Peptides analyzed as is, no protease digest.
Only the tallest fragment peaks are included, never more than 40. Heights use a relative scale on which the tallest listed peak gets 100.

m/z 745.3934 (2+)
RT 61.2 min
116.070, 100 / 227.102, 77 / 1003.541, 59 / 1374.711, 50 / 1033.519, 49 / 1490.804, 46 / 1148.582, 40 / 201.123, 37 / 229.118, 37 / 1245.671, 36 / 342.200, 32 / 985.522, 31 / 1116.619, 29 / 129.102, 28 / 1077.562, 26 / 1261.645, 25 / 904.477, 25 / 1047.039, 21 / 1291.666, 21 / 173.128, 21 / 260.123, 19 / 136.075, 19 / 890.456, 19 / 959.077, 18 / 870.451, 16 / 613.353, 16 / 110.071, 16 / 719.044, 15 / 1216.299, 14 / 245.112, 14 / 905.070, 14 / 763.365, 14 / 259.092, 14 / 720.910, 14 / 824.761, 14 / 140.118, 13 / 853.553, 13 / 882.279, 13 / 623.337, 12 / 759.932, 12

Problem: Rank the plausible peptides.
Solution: LDIYQEKILEEP
ID confidence: high
Other candidates: none

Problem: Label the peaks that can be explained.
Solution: [(116.070, "y(1)"), (227.102, "y(2)-H2O"), (1003.541, "b(8)"), (1374.711, "b(11)"), (1148.582, "y(9)"), (201.123, "a(2)"), (229.118, "b(2)"), (1245.671, "b(10)"), (342.200, "b(3)"), (985.522, "y(8)"), (1116.619, "b(9)"), (136.075, "Y immonium"), (890.456, "b(7)"), (245.112, "y(2)"), (259.092, "internal-EE"), (623.337, "b(10)^2")]

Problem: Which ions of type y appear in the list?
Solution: y1, y2, y8 and y9.

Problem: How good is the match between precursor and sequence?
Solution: Calculated m/z: 745.3929; error: +0.7 ppm.